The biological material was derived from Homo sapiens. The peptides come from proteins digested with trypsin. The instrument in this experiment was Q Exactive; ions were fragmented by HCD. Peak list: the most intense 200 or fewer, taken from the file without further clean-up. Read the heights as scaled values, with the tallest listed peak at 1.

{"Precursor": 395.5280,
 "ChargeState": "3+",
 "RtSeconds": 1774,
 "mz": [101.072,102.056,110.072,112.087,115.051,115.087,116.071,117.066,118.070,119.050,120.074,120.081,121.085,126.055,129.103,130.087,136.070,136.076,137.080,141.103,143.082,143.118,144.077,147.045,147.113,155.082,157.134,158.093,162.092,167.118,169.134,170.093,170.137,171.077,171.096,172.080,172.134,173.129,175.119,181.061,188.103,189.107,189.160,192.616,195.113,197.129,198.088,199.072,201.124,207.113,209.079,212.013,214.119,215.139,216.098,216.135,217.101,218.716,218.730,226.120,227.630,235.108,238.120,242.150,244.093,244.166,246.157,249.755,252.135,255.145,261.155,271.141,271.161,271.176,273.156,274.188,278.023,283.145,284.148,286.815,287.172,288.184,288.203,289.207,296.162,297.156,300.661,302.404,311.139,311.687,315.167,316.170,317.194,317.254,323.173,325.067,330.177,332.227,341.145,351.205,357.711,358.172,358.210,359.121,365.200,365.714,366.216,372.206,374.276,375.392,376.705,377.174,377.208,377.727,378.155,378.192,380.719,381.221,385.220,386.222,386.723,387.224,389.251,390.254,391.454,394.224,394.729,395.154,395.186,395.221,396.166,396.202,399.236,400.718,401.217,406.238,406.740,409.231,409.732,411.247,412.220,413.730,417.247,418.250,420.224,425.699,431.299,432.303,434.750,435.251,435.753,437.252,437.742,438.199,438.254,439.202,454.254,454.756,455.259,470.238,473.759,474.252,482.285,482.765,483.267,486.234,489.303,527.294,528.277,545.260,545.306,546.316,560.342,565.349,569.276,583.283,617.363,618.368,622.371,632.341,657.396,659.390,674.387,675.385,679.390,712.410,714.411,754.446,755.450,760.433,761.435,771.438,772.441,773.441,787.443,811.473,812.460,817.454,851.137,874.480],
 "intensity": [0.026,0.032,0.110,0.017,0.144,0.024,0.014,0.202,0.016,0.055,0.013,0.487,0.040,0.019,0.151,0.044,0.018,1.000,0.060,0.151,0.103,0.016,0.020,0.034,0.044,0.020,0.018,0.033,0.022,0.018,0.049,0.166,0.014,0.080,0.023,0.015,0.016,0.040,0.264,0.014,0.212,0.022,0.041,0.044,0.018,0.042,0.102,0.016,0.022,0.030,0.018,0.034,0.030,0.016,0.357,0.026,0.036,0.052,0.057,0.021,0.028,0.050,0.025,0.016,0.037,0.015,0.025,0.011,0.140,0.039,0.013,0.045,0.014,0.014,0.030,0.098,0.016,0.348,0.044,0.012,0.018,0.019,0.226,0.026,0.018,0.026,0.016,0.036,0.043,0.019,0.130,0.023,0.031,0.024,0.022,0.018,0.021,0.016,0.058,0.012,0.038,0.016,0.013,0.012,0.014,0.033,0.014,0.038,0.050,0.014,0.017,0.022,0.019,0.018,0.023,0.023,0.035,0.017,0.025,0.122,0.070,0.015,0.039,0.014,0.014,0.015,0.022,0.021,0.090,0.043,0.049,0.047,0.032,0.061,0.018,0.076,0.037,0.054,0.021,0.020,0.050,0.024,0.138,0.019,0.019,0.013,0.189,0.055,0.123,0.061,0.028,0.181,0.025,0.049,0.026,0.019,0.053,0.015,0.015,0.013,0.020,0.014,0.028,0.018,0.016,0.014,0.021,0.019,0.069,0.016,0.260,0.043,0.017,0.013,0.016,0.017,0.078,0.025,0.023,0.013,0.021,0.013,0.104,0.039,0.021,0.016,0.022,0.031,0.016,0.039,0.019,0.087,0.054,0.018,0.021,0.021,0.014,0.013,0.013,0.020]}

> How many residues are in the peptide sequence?
Residue count: 8.

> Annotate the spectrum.
y1 +R at 175.119; y2 +V at 274.188; y3 +Y at 437.252; y4 +K(gg) at 679.390; y5(2+) +F at 413.730; b2 +NE at 244.093; b3 +D at 359.121; y1-NH3 at 158.093; y3-NH3 at 420.224; a2 at 216.098; Imm-E at 102.056; Imm-R-NH3 at 112.087; Imm-F at 120.081; Imm-Y at 136.076; Imm-F+i at 121.085; Imm-Y+i at 137.080; a2+i at 217.101; y3+i at 438.254

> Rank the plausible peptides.
NEDFK(gg)YVR 99%

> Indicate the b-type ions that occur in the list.
b2 and b3.

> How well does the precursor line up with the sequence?
By calculation the m/z is 395.5280, which means an error of 0.0 ppm.